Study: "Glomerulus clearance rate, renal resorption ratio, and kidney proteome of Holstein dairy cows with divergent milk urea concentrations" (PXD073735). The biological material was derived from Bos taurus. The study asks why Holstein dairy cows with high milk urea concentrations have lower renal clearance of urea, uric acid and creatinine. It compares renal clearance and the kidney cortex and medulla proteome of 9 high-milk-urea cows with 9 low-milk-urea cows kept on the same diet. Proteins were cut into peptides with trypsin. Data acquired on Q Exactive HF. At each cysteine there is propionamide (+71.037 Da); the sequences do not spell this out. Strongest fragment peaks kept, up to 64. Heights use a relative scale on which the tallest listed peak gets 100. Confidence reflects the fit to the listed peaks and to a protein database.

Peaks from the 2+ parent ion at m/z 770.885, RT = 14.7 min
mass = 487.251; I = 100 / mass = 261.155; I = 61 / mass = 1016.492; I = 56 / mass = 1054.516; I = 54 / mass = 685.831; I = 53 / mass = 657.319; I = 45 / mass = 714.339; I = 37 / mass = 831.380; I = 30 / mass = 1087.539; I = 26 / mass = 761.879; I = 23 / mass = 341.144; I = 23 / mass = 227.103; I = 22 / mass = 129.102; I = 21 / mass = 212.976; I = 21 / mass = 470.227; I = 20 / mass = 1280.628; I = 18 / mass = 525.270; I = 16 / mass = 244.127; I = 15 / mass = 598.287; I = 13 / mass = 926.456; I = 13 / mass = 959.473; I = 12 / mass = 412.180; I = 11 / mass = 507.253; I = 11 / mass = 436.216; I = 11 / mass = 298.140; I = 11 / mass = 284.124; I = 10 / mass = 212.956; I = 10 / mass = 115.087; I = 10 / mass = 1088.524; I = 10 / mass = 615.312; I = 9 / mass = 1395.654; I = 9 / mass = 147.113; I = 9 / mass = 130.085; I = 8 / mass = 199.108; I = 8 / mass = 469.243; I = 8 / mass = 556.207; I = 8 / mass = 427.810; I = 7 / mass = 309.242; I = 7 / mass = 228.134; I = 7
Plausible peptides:
1. LGGPEAGKSEQPENK - 99%
Calculated monoisotopic mass: 1539.7529 Da
Intensity explained: 89%
Cleavages seen: 11 of 14
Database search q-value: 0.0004
Species: Bos taurus
Observed mass: 1539.755 Da
Cleavage: one end was not made by the enzyme
Order taken from the database: P4-E5, S9-E10, P12-E13
Annotation: 129.102 = y1-H2O+, 130.085 = y1-NH3+, 147.113 = y1+, 199.108 = int PE-CO, 227.103 = int PE, 228.134 = b3+, 244.127 = y2-NH3+, 261.155 = y2+, 284.124 = int GPE, 298.140 = int PEA, 341.144 = int PEN, 436.216 = b5-H2O+, 469.243 = y4-H2O+, 470.227 = y4-NH3+, 487.251 = y4+, 507.253 = b6-H2O+, 525.270 = b6+, 598.287 = y5-NH3+, 615.312 = y5+, 657.319 = y12++, 685.831 = y13++, 714.339 = y14++, 761.879 = p-H2O++, 831.380 = y7+, 926.456 = b10+, 959.473 = y8+, 1016.492 = y9+, 1054.516 = b11+, 1087.539 = y10+, 1280.628 = b13+